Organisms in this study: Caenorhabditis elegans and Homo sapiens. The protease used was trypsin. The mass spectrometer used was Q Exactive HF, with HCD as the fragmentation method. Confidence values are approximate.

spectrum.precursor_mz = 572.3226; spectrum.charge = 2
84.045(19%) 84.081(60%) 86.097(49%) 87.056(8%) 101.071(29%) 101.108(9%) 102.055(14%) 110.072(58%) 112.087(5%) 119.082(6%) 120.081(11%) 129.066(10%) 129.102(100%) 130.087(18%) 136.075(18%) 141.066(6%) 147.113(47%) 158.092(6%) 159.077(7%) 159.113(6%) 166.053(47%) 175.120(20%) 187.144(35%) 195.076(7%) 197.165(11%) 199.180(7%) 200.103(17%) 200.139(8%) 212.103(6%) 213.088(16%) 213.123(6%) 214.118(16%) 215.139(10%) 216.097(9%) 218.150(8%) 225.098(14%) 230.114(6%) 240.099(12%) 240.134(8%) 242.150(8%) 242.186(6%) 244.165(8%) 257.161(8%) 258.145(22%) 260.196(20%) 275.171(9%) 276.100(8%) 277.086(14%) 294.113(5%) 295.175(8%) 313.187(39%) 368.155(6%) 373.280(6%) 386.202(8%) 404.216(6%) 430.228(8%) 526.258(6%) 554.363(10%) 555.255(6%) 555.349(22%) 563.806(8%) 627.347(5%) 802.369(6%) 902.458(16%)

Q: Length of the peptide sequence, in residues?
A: 9 amino acid residues.

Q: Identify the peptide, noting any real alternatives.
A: KIEQQIEQK
Est. probability: 98%
Alternative assignments: nothing close

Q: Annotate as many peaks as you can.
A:
84.045 immonium E-H2O
84.081 immonium K-NH3
86.097 immonium L/I
101.071 immonium Q
101.108 a1
102.055 immonium E
129.102 y1-H2O
130.087 y1-NH3
147.113 y1
242.186 b2
257.161 y2-H2O
258.145 y2-NH3
275.171 y2
386.202 y3-H2O
404.216 y3
563.806 precursor-NH3(2+)
627.347 b5
902.458 y7